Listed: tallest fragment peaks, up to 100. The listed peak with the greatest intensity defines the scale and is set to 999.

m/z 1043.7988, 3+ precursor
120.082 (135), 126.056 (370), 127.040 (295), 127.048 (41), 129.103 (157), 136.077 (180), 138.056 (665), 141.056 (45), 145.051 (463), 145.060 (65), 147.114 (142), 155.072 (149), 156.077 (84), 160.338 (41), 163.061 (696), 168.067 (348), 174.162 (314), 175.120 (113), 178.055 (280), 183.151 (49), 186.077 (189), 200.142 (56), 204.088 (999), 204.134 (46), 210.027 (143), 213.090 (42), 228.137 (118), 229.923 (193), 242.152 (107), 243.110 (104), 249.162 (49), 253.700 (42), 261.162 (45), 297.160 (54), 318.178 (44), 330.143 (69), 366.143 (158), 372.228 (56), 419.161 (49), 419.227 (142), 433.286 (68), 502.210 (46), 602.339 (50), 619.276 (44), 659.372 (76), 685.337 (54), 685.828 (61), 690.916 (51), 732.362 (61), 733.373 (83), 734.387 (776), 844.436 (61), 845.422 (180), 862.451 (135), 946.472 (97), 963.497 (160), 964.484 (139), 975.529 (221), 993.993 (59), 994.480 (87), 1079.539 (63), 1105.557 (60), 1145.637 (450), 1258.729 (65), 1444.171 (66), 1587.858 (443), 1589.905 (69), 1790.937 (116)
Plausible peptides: {"N[+1540.5285]QSIGLIQPFATNGK with an M+1 precursor": 0.90}
Formula: C128H210N22O67
Calculated mass: 3127.3702 Da
Intensity explained: 51%
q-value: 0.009
Neutral mass: 3128.375 Da (M+1 peak)
Labelled peaks: F immonium 120.082, y1-H2O 129.103, HexNAc fragment 138.056, y1 147.114, HexNAc-2H2O 168.067, HexNAc-H2O 186.077, HexNAc 204.088, y2 204.134, int(IQ) 242.152, b2 243.110, y3 318.178, b3 330.143, HexHexNAc 366.143, y4 419.227, y7 734.387, y8-H2O 844.436, y8-NH3 845.422, y8 862.451, y9 975.529, y11 1145.637, y12 1258.729, Y0 1587.858, Y1 1790.937

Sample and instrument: Organism: Homo sapiens. Conditions of this sample: strain: Jurkat clone E6-1; material: cells; medium: RPMI-1640 with 10% FBS. The digest was prepared with trypsin. Which instrument? Q Exactive. The peak lists were processed by MaxQuant, which moves fragments of known charge to their 1+ m/z.